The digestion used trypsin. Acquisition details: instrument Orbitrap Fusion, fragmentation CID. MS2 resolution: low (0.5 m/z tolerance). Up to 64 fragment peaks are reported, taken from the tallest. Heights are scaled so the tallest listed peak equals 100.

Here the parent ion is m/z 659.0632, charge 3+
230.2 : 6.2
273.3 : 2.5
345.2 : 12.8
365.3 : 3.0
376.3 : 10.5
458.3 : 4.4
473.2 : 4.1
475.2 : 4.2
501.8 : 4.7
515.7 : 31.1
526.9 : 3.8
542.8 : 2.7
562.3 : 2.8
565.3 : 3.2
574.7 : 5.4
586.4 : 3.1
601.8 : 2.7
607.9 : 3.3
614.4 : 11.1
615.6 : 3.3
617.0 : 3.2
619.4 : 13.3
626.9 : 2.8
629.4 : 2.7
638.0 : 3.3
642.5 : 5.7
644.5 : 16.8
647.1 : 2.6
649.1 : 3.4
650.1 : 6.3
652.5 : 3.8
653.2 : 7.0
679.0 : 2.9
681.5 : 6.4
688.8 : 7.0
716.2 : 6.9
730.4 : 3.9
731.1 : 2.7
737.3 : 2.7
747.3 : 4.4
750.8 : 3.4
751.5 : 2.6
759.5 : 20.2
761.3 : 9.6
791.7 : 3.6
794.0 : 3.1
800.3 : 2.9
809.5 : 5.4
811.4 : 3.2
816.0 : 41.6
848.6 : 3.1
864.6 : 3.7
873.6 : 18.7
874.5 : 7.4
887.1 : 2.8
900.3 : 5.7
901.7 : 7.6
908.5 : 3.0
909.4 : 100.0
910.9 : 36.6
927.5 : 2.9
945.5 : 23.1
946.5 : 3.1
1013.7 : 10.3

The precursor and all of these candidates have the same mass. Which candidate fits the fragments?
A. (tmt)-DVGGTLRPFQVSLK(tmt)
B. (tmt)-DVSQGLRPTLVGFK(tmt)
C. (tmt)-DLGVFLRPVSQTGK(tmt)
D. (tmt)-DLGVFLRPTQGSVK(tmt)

Candidate D, (tmt)-DLGVFLRPTQGSVK(tmt).

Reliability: 0.99
Annotated peaks: 816.0 -> y13^2 | 515.7 -> b7^2 | 945.5 -> y7 | 759.5 -> y12^2 | 619.4 -> y4 | 345.2 -> b1 | 614.4 -> b4 | 376.3 -> y1 | 761.3 -> b5 | 681.5 -> y10^2 | 607.9 -> y9^2 | 848.6 -> y6 | 946.5 -> y7+i | 679.0 -> b10^2 | 562.3 -> y3 | 731.1 -> y11^2